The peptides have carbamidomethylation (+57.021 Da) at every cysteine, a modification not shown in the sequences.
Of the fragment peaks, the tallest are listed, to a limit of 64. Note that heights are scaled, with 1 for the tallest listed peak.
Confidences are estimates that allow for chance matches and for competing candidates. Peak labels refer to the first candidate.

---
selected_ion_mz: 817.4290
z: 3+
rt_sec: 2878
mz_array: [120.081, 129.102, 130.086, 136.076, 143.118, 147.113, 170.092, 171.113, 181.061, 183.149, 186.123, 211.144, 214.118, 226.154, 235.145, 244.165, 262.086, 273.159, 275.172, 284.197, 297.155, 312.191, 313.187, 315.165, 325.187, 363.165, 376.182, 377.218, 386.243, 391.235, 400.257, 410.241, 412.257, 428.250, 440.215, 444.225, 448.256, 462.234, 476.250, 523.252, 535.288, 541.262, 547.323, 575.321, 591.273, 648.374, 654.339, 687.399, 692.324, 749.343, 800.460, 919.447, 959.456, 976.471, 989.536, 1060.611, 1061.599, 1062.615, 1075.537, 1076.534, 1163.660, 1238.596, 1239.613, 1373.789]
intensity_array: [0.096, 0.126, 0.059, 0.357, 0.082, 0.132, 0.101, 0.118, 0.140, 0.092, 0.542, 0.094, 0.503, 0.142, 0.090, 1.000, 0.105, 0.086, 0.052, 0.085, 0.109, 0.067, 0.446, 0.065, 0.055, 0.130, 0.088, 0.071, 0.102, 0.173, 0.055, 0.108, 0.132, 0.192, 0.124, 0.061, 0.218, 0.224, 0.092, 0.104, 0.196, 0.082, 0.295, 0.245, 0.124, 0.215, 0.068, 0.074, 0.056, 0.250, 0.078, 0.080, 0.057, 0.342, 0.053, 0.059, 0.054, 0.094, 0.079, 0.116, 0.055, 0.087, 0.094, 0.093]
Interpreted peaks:
* 147.11 = y1+
* 376.18 = y3+
* 591.27 = y5+
* 692.32 = y6+
* 749.34 = y7+
* 919.45 = y9+
* 976.47 = y10+
* 1075.54 = y11+
* 1238.60 = y12+
* 214.12 = b2+
* 313.19 = b3+
* 412.26 = b4+
* 129.10 = y1-H2O+
* 130.09 = y1-NH3+
* 186.12 = a2+
* 325.19 = int(PLN)
* 440.22 = int(PLND)
* 541.26 = int(PLNDT)
* 120.08 = imm. F
* 136.08 = imm. Y
Candidate: NVVVFPLNDTIYVGGLGTSQNDK
Confidence: 0.90
Mods: none
Calculated mass: 2449.2489 Da
Precursor mass error: +6.6 ppm
Explained intensity: 39%
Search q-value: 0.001
Observed mass: 2449.265 Da

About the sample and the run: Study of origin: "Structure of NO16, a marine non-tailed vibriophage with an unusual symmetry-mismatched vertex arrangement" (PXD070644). Species in the dataset: Vibrio anguillarum and Elsinorevirus NO16. Sample details: strain: NO16; material: purified virions; extract: S-Trap trypsin digestion; genome: MH730557. Proteins were proteolysed with trypsin. Instrument = Orbitrap Exploris 240; fragmentation = HCD.